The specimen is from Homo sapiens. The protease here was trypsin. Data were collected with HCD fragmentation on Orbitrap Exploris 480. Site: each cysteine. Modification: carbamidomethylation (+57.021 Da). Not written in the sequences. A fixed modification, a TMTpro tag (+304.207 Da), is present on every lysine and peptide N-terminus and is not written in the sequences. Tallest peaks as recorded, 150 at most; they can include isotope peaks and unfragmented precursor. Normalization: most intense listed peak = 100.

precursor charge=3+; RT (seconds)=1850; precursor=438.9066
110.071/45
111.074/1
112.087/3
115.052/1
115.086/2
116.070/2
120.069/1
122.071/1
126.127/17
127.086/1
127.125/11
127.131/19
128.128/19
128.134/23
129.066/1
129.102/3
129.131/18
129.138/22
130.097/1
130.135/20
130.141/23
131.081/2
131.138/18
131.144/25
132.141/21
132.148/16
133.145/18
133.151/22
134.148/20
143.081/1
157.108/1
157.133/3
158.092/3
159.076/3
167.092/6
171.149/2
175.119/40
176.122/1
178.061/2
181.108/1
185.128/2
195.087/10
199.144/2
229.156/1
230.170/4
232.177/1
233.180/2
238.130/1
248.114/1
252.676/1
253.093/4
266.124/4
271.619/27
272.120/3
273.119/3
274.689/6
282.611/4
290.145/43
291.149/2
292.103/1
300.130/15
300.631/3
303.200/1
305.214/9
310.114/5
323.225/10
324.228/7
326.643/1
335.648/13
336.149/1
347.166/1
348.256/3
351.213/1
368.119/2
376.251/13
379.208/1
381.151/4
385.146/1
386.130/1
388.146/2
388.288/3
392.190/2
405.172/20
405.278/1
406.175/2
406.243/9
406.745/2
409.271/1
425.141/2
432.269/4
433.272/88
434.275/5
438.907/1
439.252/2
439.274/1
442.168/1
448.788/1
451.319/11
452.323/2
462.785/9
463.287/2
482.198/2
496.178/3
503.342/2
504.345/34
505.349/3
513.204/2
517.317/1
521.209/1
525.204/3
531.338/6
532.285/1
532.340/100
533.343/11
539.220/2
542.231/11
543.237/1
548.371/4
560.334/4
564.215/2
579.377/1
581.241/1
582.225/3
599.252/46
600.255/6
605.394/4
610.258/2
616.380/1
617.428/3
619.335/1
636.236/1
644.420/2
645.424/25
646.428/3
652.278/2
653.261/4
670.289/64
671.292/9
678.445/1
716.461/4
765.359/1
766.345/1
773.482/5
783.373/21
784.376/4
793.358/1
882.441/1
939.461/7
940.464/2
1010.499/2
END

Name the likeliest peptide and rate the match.
1. AGVLAGHDN(deam)R - secure, 99%

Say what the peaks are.
imm(H): 110.07
imm(H) M+1: 111.07
imm(R-NH3): 112.09
reporter ion: 126.13
reporter ion: 127.13
reporter ion: 127.13
reporter ion: 128.13
reporter ion: 128.13
AG internal: 129.07
reporter ion: 129.13
reporter ion: 129.14
reporter ion: 130.14
reporter ion: 130.14
reporter ion: 131.14
reporter ion: 131.14
reporter ion: 132.14
reporter ion: 132.15
reporter ion: 133.15
reporter ion: 133.15
reporter ion: 134.15
y1-H2O: 157.11
LA-CO internal: 157.13
y1-NH3: 158.09
GH-CO internal: 167.09
y1: 175.12
y1 M+1: 176.12
LA internal: 185.13
GH internal: 195.09
HD internal: 253.09
AGH internal: 266.12
y4(2+): 271.62
y4(2+) M+1: 272.12
y2-NH3: 273.12
y2: 290.15
y2 M+1: 291.15
y5(2+): 300.13
y5(2+) M+1: 300.63
whole tag: 305.21
GHD internal: 310.11
y6-H2O(2+): 326.64
y6(2+): 335.65
y6(2+) M+1: 336.15
a1: 348.26
HDN(deam) internal: 368.12
b1: 376.25
LAGH internal: 379.21
AGHD internal: 381.15
y3-NH3: 388.15
y7(2+): 392.19
y3: 405.17
a2: 405.28
y3 M+1: 406.18
GHDN(deam) internal: 425.14
b2: 433.27
b2 M+1: 434.28
prec(3+): 438.91
a3: 504.35
a3 M+1: 505.35
y4-NH3: 525.20
b3: 532.34
b3 M+1: 533.34
y4: 542.23
y4 M+1: 543.24
y5-H2O: 581.24
y5-NH3: 582.23
y5: 599.25
y5 M+1: 600.26
a4: 617.43
b4: 645.42
b4 M+1: 646.43
y6-H2O: 652.28
y6-NH3: 653.26
y6: 670.29
y6 M+1: 671.29
b5: 716.46
y7-H2O: 765.36
y7-NH3: 766.35
b6: 773.48
y7: 783.37
y7 M+1: 784.38
y8: 882.44
y9: 939.46
y9 M+1: 940.46

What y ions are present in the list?
y1, y2, y3, y4, y5, y6, y7, y8 and y9.

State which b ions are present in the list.
b1, b2, b3, b4, b5 and b6.

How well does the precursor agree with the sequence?
Calc. m/z 438.9077, error -2.5 ppm.

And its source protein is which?
Guanine nucleotide-binding protein G(I)/G(S)/G(T) subunit beta-2 (GNB2, P62879), residues 305 to 314 (other genes whose proteins hold it: 2).